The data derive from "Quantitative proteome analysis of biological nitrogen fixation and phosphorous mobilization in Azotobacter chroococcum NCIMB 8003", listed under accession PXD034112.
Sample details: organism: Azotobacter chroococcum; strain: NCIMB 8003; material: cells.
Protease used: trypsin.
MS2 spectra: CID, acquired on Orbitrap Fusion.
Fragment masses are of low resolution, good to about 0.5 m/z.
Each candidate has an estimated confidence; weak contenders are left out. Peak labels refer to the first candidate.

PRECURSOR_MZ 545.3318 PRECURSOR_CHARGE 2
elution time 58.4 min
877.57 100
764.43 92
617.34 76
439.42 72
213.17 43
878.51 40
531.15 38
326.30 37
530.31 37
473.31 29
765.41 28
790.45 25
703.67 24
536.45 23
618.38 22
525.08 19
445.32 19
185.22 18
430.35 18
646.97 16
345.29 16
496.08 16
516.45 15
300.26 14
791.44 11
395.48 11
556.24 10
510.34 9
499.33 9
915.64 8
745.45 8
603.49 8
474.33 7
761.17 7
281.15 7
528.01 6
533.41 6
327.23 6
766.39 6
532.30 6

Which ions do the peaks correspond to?
y(3) +GLR = 345.29 | y(5) +GQ = 530.31 | y(6) +S = 617.34 | y(7) +F = 764.43 | y(8) +L = 877.57 | y(8)^2 = 439.42 | y(9)^2 +L = 496.08 | b(2) +VL = 213.17 | b(3) +L = 326.30 | b(7) = 745.45 | b(9) +GL = 915.64 | y(6)-18^2 = 300.26 | y(8)-18^2 = 430.35 | a(2) = 185.22 | a(4) = 445.32 | y(4) or b(4) = 473.31 | parent-18^2 = 536.45 | y(6) isotope = 618.38 | y(7) isotope = 765.41 | y(8) isotope = 878.51

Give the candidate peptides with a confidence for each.
VLLFSGQGLR (confidence 99%)

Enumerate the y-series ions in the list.
y3, y5, y6, y7, y8 and y9.

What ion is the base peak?
m/z 877.57 represents y(8), namely the last 8 residues (LFSGQGLR), charge 1+.